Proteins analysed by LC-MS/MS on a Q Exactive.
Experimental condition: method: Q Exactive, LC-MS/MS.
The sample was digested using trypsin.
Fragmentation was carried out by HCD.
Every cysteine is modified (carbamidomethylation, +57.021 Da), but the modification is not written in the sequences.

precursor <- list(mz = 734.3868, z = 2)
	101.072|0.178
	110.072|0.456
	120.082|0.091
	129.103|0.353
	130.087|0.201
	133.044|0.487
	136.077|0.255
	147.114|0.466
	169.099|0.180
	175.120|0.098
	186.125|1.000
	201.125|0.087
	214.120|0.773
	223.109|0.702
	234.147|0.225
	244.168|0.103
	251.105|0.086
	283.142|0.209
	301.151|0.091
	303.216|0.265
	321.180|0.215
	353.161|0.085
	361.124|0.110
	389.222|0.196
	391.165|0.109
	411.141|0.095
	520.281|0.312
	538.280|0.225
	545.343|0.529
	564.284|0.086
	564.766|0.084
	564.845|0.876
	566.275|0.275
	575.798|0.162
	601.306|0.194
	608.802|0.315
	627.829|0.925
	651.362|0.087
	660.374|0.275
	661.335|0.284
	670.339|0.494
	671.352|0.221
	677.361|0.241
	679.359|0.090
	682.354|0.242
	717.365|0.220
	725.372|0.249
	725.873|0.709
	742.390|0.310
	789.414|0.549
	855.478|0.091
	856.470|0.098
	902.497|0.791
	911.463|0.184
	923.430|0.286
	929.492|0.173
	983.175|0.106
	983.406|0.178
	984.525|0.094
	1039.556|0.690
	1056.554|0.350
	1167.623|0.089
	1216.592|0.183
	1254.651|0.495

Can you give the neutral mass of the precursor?
By the relation M = (m/z − 1.00728) × 2, M is 1466.759 Da.

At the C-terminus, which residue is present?
K (lysine).

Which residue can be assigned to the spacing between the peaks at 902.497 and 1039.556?
Taking the difference yields 137.059, in agreement with histidine (H), residue mass 137.059.

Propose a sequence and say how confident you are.
NVSQHLEDLERK
ID confidence: 0.99

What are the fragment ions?
186.125 (a2), 627.829 (y10(2+)), 902.497 (y7), 214.120 (b2), 725.873 (precursor-NH3(2+)), 1039.556 (y8), 789.414 (y6), 545.343 (y4), 1254.651 (y10), 147.114 (y1), 110.072 (immonium H), 129.103 (y1-H2O), 520.281 (y8(2+)), 923.430 (b8), 661.335 (b11(2+)), 660.374 (y5), 566.275 (b5), 303.216 (y2), 725.372 (precursor-H2O(2+)), 677.361 (y11(2+)), 538.280 (a5), 283.142 (b3-H2O), 130.087 (y1-NH3), 101.072 (immonium Q), 575.798 (y9-NH3(2+)), 301.151 (b3), 679.359 (b6), 1167.623 (y9), 651.362 (a6), 353.161 (internal SQH)

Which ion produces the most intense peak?
Identity of m/z 186.125: a2 - the first 2 residues (NV), charge 1+, minus CO.

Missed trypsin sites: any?
1 (after R11).